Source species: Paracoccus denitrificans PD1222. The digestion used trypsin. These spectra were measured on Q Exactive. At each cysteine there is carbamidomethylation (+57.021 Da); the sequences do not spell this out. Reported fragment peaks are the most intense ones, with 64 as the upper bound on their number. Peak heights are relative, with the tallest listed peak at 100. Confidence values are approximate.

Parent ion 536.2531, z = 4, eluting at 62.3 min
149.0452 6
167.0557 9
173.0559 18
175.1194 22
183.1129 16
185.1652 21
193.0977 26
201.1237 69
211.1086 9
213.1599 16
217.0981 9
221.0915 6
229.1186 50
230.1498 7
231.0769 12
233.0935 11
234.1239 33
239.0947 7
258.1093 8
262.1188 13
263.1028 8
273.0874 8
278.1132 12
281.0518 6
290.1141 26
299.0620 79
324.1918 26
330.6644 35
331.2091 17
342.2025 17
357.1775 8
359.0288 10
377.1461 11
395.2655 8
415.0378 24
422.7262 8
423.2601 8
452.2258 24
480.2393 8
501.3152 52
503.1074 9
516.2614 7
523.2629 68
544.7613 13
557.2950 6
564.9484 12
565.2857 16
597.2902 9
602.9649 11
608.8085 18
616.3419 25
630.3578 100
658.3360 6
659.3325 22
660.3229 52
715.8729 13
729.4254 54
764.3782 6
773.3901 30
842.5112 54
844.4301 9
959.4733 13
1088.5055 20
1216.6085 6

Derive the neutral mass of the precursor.
2140.983 Da = 4 × (m/z − 1.00728).

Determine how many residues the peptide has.
It contains 18 residues.

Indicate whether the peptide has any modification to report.
None to report.

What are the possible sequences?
{"DGYNFDLTKEDALHAYNR": "confident, 99%"}

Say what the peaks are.
173.0559 [b2], 175.1194 [y1], 330.6644 [y5++], 377.1461 [int. NFD], 422.7262 [y7++], 452.2258 [y3], 480.2393 [y8++], 523.2629 [y4], 544.7613 [y9++], 564.9484 [y14+++], 565.2857 [y14+++ isotope], 602.9649 [y15+++], 608.8085 [y10++], 659.3325 [y11++], 660.3229 [y5], 715.8729 [y12++], 764.3782 [y13-H2O++], 959.4733 [y8], 1088.5055 [y9], 1216.6085 [y10]
Probably co-isolated: EVLVEGLGVR (2+, m/z 535.81): 229.1186 [b2], 331.2091 [y3], 342.2025 [b3], 501.3152 [y5], 630.3578 [y6], 729.4254 [y7], 842.5112 [y8]